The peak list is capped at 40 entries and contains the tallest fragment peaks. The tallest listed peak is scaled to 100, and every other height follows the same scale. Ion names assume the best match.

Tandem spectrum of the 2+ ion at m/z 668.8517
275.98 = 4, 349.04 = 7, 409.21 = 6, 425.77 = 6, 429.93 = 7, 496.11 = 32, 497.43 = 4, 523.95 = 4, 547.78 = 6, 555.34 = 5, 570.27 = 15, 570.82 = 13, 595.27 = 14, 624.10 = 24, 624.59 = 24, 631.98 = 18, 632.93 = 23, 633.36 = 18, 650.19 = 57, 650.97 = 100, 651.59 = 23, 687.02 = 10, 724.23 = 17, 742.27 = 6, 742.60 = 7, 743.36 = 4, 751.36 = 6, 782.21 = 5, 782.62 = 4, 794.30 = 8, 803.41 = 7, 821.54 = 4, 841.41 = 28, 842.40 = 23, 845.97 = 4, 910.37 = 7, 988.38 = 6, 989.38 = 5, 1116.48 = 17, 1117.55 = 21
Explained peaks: [(349.04, "y3"), (409.21, "b4-H2O"), (496.11, "y4"), (595.27, "y5 or b5-H2O"), (724.23, "y6"), (742.27, "b6"), (841.41, "b7"), (910.37, "y7"), (988.38, "b8"), (989.38, "b8 isotope"), (1116.48, "b9")]
First choice: LLSLWEVFQMA [high, 99%]
Elemental formula: C64H97N13O16S | Matched intensity: 24% | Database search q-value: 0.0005 | Protein match: DNA-directed RNA polymerase III subunit RPC3 (RPC82, P32349) | Order taken from the database: L1-L4, M10-A11

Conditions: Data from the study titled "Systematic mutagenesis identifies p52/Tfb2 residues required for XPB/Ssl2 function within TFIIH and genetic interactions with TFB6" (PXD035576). Species: Saccharomyces cerevisiae. Conditions of this sample: material: Rad3-protein A immunoprecipitate (TFIIH) from whole-cell extract; medium: CSM minus leucine; extract: IgG pull-down, TEV elution, trypsin digest. Proteolytic enzyme: trypsin. For these measurements the instrument was Orbitrap Eclipse. Low-resolution MS/MS; allow 0.5 m/z on fragment masses.